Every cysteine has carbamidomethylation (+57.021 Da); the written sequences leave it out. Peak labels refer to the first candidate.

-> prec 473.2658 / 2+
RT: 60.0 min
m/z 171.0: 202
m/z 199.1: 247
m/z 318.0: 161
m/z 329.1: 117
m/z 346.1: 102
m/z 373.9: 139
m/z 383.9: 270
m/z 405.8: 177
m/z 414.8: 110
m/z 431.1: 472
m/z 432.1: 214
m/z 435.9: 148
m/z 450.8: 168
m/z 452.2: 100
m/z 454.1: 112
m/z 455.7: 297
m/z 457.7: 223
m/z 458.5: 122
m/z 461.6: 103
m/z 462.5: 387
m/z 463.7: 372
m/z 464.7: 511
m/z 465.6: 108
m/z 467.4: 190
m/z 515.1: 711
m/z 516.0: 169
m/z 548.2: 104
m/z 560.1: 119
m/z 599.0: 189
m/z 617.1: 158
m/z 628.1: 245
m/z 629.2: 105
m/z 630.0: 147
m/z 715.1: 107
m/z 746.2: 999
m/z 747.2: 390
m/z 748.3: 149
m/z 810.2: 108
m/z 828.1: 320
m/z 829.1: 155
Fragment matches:
ion	m/z
y3	318.0
y4	431.1
y5	560.1
y6	617.1
b4	329.1
b6	515.1
b7	628.1
b8	715.1
b9	828.1
b9-H2O	810.2
b6 isotope	516.0
b7 isotope	629.2
b9 isotope	829.1
Matches:
1. SVAAGELSLV | almost certain, 99%
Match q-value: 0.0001
Stretches of unproven order: S1-A4

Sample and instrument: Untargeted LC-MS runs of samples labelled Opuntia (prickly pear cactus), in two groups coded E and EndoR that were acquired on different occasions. Proteolysis: trypsin. Ion dissociation was performed by CID. Fragment tolerance: 0.5 m/z.